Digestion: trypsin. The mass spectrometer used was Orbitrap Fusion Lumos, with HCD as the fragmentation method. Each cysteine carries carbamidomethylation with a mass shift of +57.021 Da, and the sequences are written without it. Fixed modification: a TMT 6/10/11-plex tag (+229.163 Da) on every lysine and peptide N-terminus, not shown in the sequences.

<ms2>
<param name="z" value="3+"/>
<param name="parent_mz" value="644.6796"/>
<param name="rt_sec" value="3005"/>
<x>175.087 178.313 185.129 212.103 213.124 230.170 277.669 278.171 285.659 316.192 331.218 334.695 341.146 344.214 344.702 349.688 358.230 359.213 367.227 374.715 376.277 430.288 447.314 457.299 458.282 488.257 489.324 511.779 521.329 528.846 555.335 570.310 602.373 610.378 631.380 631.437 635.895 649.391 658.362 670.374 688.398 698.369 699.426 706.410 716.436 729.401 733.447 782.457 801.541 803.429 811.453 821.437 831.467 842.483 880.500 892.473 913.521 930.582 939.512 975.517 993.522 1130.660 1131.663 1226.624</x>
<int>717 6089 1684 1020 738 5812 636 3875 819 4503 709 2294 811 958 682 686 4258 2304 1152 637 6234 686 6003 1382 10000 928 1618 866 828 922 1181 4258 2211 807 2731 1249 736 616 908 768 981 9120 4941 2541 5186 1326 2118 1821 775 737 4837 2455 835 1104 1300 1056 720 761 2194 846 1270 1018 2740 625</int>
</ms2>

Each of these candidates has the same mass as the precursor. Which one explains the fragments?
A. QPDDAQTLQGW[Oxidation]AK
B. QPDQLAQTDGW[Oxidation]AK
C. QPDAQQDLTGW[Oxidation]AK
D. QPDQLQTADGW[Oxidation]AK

D (QPDQLQTADGW[Oxidation]AK). Matching the b and y ions to the spectrum gives 7 for A, 10 for B, 7 for C and 13 for D.

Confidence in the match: 90%
Explained peaks:
376.28 y1
447.31 y2
649.39 y3
706.41 y4
821.44 y5
892.47 y6
993.52 y7
358.23 b1
570.31 b3
698.37 b4
811.45 b5
939.51 b6
1226.62 b9
430.29 y2-NH3
631.38 y3-H2O
688.40 y4-H2O
803.43 y5-H2O
975.52 y7-H2O
488.26 y7-H2O++
670.37 a4
341.15 internal PDQ
230.17 tag ion